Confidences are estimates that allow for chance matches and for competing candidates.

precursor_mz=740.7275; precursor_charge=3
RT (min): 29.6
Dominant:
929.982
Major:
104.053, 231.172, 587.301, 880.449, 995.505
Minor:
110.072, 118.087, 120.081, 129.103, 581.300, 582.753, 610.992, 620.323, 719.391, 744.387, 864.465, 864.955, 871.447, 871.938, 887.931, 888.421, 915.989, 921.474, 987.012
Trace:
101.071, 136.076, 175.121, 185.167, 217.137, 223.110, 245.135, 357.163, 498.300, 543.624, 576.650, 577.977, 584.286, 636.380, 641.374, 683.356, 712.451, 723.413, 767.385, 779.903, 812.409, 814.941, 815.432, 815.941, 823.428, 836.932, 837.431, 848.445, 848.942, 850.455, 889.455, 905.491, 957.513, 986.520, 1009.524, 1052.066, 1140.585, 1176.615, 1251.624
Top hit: MPQGGIVEKEAPIHASNVMLV [very high]
Mods: none | Chemical formula: C97H162N26O29S2 | Share of listed intensity explained: 54% | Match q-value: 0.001 | Residues the ladder does not order: M1-Q3, G4-I6, K9-A11, P12-H14
Ion assignments: 118.087 (y1), 231.172 (y2), 357.163 (b3), 584.286 (b6), 683.356 (b7), 812.409 (b8), 1140.585 (b11), 744.387 (b14^2), 779.903 (b15^2), 823.428 (b16^2), 880.449 (b17^2), 929.982 (b18^2), 995.505 (b19^2), 1052.066 (b20^2), 871.447 (b17-H2O^2), 871.938 (b17-NH3^2), 921.474 (b18-NH3^2), 217.137 (int ML-CO), 245.135 (int ML), 620.323 (int PIHASN), 101.071 (imm Q), 104.053 (imm M), 110.072 (imm H)

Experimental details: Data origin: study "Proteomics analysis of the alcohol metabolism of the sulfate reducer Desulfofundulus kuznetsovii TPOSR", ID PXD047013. The analysed material came from Desulfofundulus sp. TPOSR. Conditions of this sample: strain: TPOSR (DSM 110707); genome: GCF_011393055.1; material: cells; treatment: lactate (20 mM) as electron donor; time: mid-exponential phase. Proteolysis: trypsin. The instrument in this experiment was Orbitrap Exploris 480; ions were fragmented by HCD.